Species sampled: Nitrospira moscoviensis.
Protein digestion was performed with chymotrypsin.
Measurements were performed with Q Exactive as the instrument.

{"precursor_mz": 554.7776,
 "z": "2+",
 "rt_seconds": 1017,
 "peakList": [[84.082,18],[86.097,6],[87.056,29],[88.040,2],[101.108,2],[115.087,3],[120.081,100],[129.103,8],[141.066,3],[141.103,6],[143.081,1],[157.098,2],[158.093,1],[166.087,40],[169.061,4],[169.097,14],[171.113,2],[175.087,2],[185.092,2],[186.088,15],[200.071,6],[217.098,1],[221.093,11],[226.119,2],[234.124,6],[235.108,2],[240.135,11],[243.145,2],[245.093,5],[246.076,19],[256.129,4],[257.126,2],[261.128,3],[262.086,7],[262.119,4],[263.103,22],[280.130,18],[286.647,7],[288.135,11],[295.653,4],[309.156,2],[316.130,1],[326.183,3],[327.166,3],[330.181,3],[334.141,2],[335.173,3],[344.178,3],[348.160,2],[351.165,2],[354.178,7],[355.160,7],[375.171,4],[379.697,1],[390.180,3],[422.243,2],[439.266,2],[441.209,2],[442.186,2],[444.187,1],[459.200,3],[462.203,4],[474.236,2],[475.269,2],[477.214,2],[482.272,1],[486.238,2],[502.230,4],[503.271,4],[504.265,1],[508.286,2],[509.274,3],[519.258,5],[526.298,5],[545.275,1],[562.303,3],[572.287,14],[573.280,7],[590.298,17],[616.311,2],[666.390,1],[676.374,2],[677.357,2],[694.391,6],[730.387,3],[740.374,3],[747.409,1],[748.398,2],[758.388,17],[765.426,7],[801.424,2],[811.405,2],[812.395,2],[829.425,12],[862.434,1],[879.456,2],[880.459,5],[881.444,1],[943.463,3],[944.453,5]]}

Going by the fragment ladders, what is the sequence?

Converting the precursor at m/z 554.7776 (2+) to neutral mass gives 1107.541 Da.

y series (read from the C-terminus; start 19.018, water plus a proton):
y1 166.087: +147.069 = F
y2 280.130: +114.043 = N
y3 351.165: +71.035 = A
y5 519.258: +168.093 = tentatively A + P, order unknown
What is left from the last y ion to MH+: 589.29 = a gap, not read here

Reading from the N-terminal end, the b series starts at a proton (1.007):
b2 243.145: +242.138 = tentatively E + L/I, or K + N, order unknown
b3 390.180: +147.035 = M(+15.99)
b4 503.271: +113.091 = L/I
b5 590.298: +87.027 = S
b7 758.388: +168.090 = tentatively A + P, order unknown
b8 829.425: +71.037 = A
b9 943.463: +114.038 = N
How far from the last b ion to MH+ minus water? 147.07 = F

Partial sequence: <242.138>M[Oxidation]LS<168.090>ANF. Each L may be isoleucine.

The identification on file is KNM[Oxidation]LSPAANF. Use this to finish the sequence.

242.138: KN, 242.138 by calculation
168.090: PA, 168.090 by calculation
Whole peptide: calculated 1107.538 Da, measured 1107.541.

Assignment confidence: high
Peak labels: {"y(1)": 166.087, "y(2)": 280.130, "y(3)": 351.165, "y(5)": 519.258, "b(2)": 243.145, "b(3)": 390.180, "b(4)": 503.271, "b(5)": 590.298, "b(5)++": 295.653, "b(6)++": 344.178, "b(7)": 758.388, "b(7)++": 379.697, "b(8)": 829.425, "b(9)": 943.463, "y(2)-H2O": 262.119, "y(2)-NH3": 263.103, "y(3)-NH3": 334.141, "y(5)-NH3": 502.230, "b(2)-NH3": 226.119, "b(3)-CH4SO": 326.183, "b(4)-CH4SO": 439.266, "b(4)-NH3": 486.238, "b(5)-CH4SO": 526.298, "b(5)-H2O": 572.287, "b(5)-H2O++": 286.647, "b(6)-H2O++": 335.173, "b(7)-CH4SO": 694.391, "b(7)-H2O": 740.374, "b(8)-CH4SO": 765.426, "b(8)-NH3": 812.395, "a(1)": 101.108, "a(4)": 475.269, "a(5)": 562.303, "int(AA-CO)": 115.087, "int(PA-CO)": 141.103, "int(AA)": 143.081, "int(SP-CO)": 157.098, "int(AN-CO)": 158.093, "int(PA)": 169.097, "int(SP)": 185.092, "int(AN)": 186.088, "int(PAA)": 240.135, "int(SPA)": 256.129, "int(AAN)": 257.126, "int(M[Oxidation]L)": 261.128, "int(NM[Oxidation])": 262.086, "int(SPAA)": 327.166, "int(M[Oxidation]LS)": 348.160, "int(PAAN)": 354.178, "int(NM[Oxidation]L)": 375.171, "int(NM[Oxidation]LS)": 462.203, "immonium K-NH3": 84.082, "immonium L/I": 86.097, "immonium N": 87.056, "immonium F": 120.081}